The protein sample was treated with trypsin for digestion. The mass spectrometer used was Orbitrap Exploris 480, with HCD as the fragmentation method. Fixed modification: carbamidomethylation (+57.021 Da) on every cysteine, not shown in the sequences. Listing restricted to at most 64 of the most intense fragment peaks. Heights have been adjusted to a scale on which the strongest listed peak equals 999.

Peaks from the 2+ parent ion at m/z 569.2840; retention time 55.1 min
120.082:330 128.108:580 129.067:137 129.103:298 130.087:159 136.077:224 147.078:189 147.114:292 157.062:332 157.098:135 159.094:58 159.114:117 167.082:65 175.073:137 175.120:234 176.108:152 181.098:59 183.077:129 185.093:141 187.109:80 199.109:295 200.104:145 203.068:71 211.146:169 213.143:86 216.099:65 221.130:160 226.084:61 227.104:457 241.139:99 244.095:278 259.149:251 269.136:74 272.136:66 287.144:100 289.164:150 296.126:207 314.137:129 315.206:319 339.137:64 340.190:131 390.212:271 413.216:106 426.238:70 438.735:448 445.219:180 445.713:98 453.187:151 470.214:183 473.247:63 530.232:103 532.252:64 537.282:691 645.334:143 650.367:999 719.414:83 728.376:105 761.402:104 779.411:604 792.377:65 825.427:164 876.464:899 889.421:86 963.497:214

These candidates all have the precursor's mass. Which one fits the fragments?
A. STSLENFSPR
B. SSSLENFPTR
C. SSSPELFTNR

Result: C, SSSPELFTNR.

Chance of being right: 0.99
Fragment ions: 120.08 imm. F | 147.08 a2 | 157.06 b2-H2O | 157.10 int(SP-CO) | 167.08 int(SP-H2O) | 175.07 b2 | 175.12 y1 | 185.09 int(SP) | 199.11 int(PE-CO) | 216.10 int(TN) | 227.10 int(PE) | 244.10 b3-H2O | 272.14 y2-NH3 | 289.16 y2 | 296.13 int(SPE-H2O) | 314.14 int(SPE) | 340.19 int(PEL) | 390.21 y3 | 438.74 y7++ | 473.25 y8-H2O++ | 537.28 y4 | 650.37 y5 | 761.40 y6-H2O | 779.41 y6 | 876.46 y7 | 963.50 y8